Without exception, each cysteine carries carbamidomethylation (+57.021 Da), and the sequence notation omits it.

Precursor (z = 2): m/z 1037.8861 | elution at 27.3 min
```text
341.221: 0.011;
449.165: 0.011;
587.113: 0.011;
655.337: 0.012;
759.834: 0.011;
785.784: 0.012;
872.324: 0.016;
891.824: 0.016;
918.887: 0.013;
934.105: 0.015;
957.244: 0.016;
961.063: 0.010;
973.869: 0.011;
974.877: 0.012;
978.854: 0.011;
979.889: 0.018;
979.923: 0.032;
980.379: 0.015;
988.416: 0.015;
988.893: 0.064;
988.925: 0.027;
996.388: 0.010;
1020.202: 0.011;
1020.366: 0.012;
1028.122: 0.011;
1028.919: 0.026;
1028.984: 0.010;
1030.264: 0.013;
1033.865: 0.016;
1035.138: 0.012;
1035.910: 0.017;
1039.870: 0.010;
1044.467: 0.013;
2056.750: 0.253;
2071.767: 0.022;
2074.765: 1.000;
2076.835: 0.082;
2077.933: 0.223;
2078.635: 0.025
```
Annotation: 655.337 -> y5, 1044.467 -> y8 +EME, 449.165 -> b4, 988.893 -> parent-H3PO4++, 2074.765 -> parent
Interpretation: EFGDGS(+79.97)DENEMEEHELK
Chance of being right: 0.60
Other contenders: something unlisted (0.40)

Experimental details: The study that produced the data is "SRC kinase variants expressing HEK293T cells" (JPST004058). The biological source of the sample is Homo sapiens. Sample details: strain: HEK293T; material: cell lysate; extract: TiO2 phosphopeptide enrichment. enzyme=trypsin.